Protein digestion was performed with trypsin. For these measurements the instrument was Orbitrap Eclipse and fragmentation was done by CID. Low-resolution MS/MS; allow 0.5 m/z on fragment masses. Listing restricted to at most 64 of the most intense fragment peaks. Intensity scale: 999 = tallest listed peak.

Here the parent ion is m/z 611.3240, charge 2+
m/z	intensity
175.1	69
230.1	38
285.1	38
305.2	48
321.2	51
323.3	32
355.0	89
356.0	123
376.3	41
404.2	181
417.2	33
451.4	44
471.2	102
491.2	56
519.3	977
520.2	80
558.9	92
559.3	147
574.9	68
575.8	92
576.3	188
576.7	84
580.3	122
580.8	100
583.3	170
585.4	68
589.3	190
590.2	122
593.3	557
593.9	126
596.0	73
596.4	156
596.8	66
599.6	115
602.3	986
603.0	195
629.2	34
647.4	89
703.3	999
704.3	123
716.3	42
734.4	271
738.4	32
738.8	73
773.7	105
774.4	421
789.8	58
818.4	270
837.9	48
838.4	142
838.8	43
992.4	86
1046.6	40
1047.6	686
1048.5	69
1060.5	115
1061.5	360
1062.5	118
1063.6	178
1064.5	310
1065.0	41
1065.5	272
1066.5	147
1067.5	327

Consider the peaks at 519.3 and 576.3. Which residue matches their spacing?
That is a gap of 57.0, so it matches glycine (G) (residue mass 57.0).

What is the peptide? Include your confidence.
  [TMTpro]-VDGASPTDR (confidence 0.99)

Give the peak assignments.
703.3: y7
602.3: precursor-H2O(2+)
519.3: b2
1047.6: b8
734.4: b5
818.4: y8
576.3: b3
404.2: b1
559.3: b3-NH3
704.3: y7+i
471.2: y4-NH3
647.4: b4
520.2: b2+i
1048.5: b8+i
175.1: y1
491.2: a2
716.3: b5-H2O
376.3: a1

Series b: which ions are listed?
b1, b2, b3, b4, b5 and b8.

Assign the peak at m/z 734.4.
m/z 734.4 represents b5, namely the first 5 residues (VDGAS), charge 1+.